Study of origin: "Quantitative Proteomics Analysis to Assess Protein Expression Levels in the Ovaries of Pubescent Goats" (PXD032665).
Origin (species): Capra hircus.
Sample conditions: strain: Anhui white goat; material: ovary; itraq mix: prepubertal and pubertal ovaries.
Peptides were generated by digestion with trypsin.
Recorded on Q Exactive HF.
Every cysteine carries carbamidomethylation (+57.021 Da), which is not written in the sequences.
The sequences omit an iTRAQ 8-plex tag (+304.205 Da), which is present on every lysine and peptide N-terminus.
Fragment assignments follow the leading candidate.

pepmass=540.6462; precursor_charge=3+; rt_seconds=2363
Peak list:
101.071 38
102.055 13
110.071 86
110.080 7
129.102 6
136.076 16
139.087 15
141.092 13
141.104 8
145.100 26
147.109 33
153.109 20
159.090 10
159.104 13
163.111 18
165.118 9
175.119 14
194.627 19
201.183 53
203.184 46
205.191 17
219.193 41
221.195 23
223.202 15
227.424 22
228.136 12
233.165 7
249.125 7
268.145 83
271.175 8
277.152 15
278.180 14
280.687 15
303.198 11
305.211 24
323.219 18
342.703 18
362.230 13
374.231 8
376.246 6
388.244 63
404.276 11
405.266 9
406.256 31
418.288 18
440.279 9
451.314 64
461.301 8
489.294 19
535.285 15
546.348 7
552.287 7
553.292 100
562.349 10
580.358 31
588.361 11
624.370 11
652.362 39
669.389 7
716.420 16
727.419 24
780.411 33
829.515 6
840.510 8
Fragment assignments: 451.314 is y1+, 580.358 is y2+, 727.419 is y3+, 840.510 is y4+, 406.256 is b1+, 553.292 is b2+, 652.362 is b3+, 780.411 is b4+, 562.349 is y2-H2O+, 489.294 is b2-CH4SO+, 535.285 is b2-H2O+, 588.361 is b3-CH4SO+, 716.420 is b4-CH4SO+, 624.370 is a3+, 101.071 is Q immonium, 102.055 is E immonium, 305.211 is whole tag
Rank 1: TM(ox)VQLFEK
Certainty: 0.99
Molecular formula: C59[13C]14H122N16[15N]2O20S
Explained intensity: 35%
Bond coverage: 7 of 7
Observed mass: 1618.917 Da
Residues whose order the peaks leave open: none